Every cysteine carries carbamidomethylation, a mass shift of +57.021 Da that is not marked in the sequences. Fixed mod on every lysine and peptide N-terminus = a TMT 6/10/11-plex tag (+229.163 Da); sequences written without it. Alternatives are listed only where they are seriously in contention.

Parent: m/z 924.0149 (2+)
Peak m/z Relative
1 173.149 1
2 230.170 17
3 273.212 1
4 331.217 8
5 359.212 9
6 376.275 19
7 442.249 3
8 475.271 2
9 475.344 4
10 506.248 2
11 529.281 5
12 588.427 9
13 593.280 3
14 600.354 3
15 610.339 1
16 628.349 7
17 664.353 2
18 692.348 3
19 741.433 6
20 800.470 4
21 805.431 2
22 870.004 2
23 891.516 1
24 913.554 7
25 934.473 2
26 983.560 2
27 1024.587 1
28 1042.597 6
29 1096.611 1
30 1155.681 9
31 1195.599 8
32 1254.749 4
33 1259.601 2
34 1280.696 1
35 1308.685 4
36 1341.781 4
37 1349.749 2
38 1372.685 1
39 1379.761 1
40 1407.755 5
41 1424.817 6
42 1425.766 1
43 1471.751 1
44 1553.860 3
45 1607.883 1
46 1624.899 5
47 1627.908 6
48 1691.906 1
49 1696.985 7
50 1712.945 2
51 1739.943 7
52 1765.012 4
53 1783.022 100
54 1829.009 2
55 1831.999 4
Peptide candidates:
- EM(+15.99)SVLELN(-17.03)DLVK 70%
Precursor neutral mass: 1846.015 Da
Identified fragments: y1 (376.28) | y2 (475.34) | y3 (588.43) | y5 (800.47) | y6 (913.55) | y7 (1042.60) | y8 (1155.68) | y9 (1254.75) | y10 (1341.78) | b1 (359.21) | b2 (506.25) | b3 (593.28) | b4 (692.35) | b5 (805.43) | b6 (934.47) | b9 (1259.60) | b10 (1372.69) | b11 (1471.75) | y7-H2O (1024.59) | y11-CH4SO (1424.82) | b2-CH4SO (442.25) | b3-CH4SO (529.28) | b4-CH4SO (628.35) | b5-CH4SO (741.43) | b7-CH4SO (983.56) | b9-CH4SO (1195.60) | b10-CH4SO (1308.69) | b11-CH4SO (1407.76) | a1 (331.22) | a4 (664.35) | intact tag (230.17)

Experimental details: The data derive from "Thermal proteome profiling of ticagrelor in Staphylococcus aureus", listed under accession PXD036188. The sample was prepared from Staphylococcus aureus. Cells or lysate treated with ticagrelor doses, heated across a temperature range; soluble protein collected, processed by modified SP3, trypsin-digested, TMT-labelled, analysed by shotgun LC-MS/MS on a Q Exactive Orbitrap. The digestion used trypsin. Acquisition was done on Q Exactive.